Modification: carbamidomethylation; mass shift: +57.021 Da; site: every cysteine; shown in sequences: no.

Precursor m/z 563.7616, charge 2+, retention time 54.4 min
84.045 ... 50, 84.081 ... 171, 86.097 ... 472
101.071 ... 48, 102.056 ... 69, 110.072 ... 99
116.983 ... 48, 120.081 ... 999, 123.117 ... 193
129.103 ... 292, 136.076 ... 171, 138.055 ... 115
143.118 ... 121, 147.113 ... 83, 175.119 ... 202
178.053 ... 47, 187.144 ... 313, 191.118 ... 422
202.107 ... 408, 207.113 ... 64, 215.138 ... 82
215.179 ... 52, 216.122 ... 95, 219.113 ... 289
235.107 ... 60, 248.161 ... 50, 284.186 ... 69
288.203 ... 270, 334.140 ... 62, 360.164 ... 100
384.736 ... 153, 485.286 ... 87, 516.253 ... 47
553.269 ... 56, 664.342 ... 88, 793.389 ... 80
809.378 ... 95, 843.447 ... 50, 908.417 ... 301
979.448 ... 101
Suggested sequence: FADENFDLR - 0.99
Modified residues: none | Formula: C50H71N13O17 | Precursor mass error: -0.4 ppm | Backbone bonds with an ion: 6 of 8 | Protein: Peptidyl-prolyl cis-trans isomerase (Esi_0037_0010, D8LLJ7) | Location: 101-109 | Protein's organism: Ectocarpus siliculosus | Order not fixed by the main ion series: N5-D7
Fragment ions:
84.045 ... 50 [E-H2O immonium], 84.081 ... 171 [?], 86.097 ... 472 [L/I immonium]
101.071 ... 48 [?], 102.056 ... 69 [E immonium], 110.072 ... 99 [?]
116.983 ... 48 [?], 120.081 ... 999 [F immonium], 123.117 ... 193 [?]
129.103 ... 292 [?], 136.076 ... 171 [?], 138.055 ... 115 [?]
143.118 ... 121 [?], 147.113 ... 83 [?], 175.119 ... 202 [y1]
178.053 ... 47 [?], 187.144 ... 313 [?], 191.118 ... 422 [a2]
202.107 ... 408 [?], 207.113 ... 64 [?], 215.138 ... 82 [?]
215.179 ... 52 [?], 216.122 ... 95 [?], 219.113 ... 289 [b2]
235.107 ... 60 [?], 248.161 ... 50 [?], 284.186 ... 69 [?]
288.203 ... 270 [y2], 334.140 ... 62 [b3], 360.164 ... 100 [?]
384.736 ... 153 [?], 485.286 ... 87 [?], 516.253 ... 47 [?]
553.269 ... 56 [?], 664.342 ... 88 [y5], 793.389 ... 80 [y6]
809.378 ... 95 [?], 843.447 ... 50 [?], 908.417 ... 301 [y7]
979.448 ... 101 [y8]

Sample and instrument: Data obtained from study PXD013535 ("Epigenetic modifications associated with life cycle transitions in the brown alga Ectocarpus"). The sample was sourced from Ectocarpus siliculosus. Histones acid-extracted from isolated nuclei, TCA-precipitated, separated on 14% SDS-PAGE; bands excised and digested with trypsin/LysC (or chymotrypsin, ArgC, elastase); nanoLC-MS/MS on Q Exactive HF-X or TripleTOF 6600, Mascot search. The sample: strain: Ec32; material: histones from isolated nuclei; extract: acid-extracted histones, SDS-PAGE gel band, protease digest. Digestion: trypsin. The instrument in this experiment was Q Exactive HF-X; ions were fragmented by HCD.